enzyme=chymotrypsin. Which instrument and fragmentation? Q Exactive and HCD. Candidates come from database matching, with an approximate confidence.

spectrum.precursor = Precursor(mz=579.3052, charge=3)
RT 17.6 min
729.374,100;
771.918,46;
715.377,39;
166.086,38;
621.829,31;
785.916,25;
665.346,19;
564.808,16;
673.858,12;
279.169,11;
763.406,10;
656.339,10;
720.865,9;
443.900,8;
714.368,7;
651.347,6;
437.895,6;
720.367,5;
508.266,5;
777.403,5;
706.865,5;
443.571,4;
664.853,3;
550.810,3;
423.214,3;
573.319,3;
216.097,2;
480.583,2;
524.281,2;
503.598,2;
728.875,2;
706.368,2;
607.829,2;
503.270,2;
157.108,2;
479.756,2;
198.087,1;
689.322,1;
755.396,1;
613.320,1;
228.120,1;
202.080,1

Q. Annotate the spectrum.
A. 166.086 [y1 +F], 279.169 [y2 +L], 689.322 [b6], 423.214 [b7^2+ +R], 479.756 [b8^2+ +L], 508.266 [b9^2+ +G], 564.808 [b10^2+ +L], 621.829 [b11^2+ +N], 665.346 [b12^2+ +S], 729.374 [b13^2+ +Q], 785.916 [b14^2+ +L], 228.120 [b4-18^2+], 613.320 [b11-17^2+], 656.339 [b12-18^2+], 720.367 [b13-18^2+], 720.865 [b13-17^2+], 777.403 [b14-17^2+], 198.087 [int SQ-18], 202.080 [int NS], 216.097 [int SQ]

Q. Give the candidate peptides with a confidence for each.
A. RQTSSERLGLNSQLF
Confidence: 99%
Close rivals: none

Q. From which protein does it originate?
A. ADAMTS-like protein 2 (Adamtsl2, Q7TSK7), residues 379 to 393.

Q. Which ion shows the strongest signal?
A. The peak at m/z 729.374 comes from b13^2+, that is, the first 13 residues (RQTSSERLGLNSQ), charge 2+.

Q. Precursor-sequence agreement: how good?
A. Theory gives m/z 579.3077; the error is then -4.3 ppm.